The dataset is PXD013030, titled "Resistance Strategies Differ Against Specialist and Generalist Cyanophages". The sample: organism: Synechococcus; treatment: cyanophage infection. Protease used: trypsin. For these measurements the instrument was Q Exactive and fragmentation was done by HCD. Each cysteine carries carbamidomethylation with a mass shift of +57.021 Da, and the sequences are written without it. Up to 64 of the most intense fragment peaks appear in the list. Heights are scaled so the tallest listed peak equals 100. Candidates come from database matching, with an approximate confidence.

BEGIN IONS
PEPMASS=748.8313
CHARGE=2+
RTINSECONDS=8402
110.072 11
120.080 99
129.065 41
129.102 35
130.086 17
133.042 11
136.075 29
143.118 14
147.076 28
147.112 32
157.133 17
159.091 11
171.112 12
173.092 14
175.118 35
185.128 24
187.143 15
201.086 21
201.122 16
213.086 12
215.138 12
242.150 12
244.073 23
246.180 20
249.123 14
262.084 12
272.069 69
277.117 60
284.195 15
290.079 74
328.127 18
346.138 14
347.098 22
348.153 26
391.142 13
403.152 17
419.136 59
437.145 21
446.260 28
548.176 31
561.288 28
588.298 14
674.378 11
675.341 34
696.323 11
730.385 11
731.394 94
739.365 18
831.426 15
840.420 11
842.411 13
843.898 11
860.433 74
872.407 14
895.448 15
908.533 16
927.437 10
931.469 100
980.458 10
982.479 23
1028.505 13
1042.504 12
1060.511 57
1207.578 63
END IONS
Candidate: ECFEAEGLDAEVK
Confidence: confident
Also possible: none found
Mods: only the fixed ones
Calculated monoisotopic mass: 1495.6501 Da
Ions assigned:
mz,ion
120.08,F immonium
129.10,y1-H2O
130.09,y1-NH3
133.04,C(cam) immonium
143.12,GL-CO internal
147.11,y1
171.11,GL internal
173.09,EA-CO internal
201.09,EA internal
246.18,y2
249.12,FE-CO internal
262.08,a2
272.07,b2-H2O
277.12,FE internal
290.08,b2
348.15,FEA internal
419.14,b3-H2O
437.15,b3
446.26,y4
548.18,b4-H2O
561.29,y5
731.39,y7
860.43,y8
931.47,y9
1042.50,y10-H2O
1060.51,y10
1207.58,y11